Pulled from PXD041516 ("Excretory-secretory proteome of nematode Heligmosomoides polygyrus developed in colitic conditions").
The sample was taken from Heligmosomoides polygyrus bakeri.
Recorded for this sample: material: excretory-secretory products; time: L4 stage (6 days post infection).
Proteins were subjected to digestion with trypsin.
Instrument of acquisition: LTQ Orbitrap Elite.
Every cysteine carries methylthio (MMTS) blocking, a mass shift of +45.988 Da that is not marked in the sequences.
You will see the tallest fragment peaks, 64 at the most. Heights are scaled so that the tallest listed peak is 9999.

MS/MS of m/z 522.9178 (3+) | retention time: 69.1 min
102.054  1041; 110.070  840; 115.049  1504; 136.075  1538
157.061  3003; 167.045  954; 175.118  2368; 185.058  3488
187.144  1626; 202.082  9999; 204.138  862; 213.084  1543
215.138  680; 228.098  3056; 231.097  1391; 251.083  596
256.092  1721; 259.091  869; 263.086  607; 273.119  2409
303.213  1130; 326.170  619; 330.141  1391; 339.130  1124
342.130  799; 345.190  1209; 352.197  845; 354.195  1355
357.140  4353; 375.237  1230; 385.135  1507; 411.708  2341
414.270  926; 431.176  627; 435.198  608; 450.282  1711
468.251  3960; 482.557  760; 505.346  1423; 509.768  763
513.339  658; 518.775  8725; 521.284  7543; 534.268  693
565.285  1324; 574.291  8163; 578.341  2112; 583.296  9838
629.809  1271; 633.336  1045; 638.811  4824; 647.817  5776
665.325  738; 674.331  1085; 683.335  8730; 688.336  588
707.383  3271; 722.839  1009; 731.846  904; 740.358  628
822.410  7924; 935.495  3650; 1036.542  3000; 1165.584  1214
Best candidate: SNAEETLDEQFKR
Confidence: firm
Could also be: none found
Modified residues: none; Formula: C65H103N19O26; Calculated monoisotopic mass: 1565.7322 Da; Precursor mass error: -0.4 ppm; Intensity explained: 72%; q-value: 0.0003; Measured neutral mass: 1565.732 Da; Stretches of unproven order: none
Interpreted peaks:
y1	175.118
y2	303.213
y3	450.282
y4	578.341
y5	707.383
y5^2	354.195
y6	822.410
y6^2	411.708
y7	935.495
y7^2	468.251
y8	1036.542
y8^2	518.775
y9	1165.584
y9^2	583.296
y10^2	647.817
y11^2	683.335
y12^2	740.358
b2	202.082
b3	273.119
y5-18^2	345.190
y8-18^2	509.768
y9-18^2	574.291
y10-18^2	638.811
y11-18^2	674.331
y12-17^2	731.846
b2-17	185.058
b3-17	256.092
b4-17	385.135
internal-TL-28	187.144
internal-TL	215.138
internal-ET	231.097
internal-EE	259.091
internal-AEET	431.176
immonium E	102.054